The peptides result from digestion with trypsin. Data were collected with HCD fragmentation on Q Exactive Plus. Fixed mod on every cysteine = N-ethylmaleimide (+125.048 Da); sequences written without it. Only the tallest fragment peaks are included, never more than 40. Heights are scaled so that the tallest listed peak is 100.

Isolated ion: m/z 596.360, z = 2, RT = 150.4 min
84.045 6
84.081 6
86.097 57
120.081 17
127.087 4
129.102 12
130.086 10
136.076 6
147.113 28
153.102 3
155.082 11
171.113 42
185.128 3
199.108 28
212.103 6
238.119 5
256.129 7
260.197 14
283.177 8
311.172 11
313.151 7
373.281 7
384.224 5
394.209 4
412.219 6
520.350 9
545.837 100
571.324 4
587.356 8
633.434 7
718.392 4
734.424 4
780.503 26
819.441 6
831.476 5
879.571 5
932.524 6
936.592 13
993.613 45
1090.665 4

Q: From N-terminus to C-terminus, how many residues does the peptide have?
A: Residue count: 11.

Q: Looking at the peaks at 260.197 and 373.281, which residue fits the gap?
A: Difference 113.084, in line with leucine or isoleucine (L/I) (residue mass 113.084).

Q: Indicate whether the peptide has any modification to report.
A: Modifications to report: none.

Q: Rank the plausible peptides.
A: TPGGVFLFLIK, very high

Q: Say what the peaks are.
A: immonium K-NH3 84.08; immonium L/I 86.10; immonium F 120.08; int(PG-CO) 127.09; y(1)-H2O 129.10; y(1)-NH3 130.09; y(1) 147.11; int(PG) 155.08; a(2) 171.11; b(2) 199.11; int(PGG) 212.10; b(3)-H2O 238.12; b(3) 256.13; y(2) 260.20; int(PGGV) 311.17; b(4) 313.15; y(3) 373.28; a(5) 384.22; b(5)-H2O 394.21; b(5) 412.22; y(4) 520.35; y(10)++ 545.84; int(PGGVFL) 571.32; prec-H2O++ 587.36; y(5) 633.43; y(6) 780.50; b(8) 819.44; y(7) 879.57; b(9) 932.52; y(8) 936.59; y(9) 993.61; y(10) 1090.67

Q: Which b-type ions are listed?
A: b2, b3, b4, b5, b8 and b9.

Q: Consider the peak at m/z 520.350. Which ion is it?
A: Assignment for m/z 520.350: y(4), i.e. the last 4 residues (FLIK), charge 1+.

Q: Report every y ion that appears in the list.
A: y1, y2, y3, y4, y5, y6, y7, y8, y9 and y10.

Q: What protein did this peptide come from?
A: Phosphorylated adapter RNA export protein (Phax, Q8SYG4), residues 323 to 333.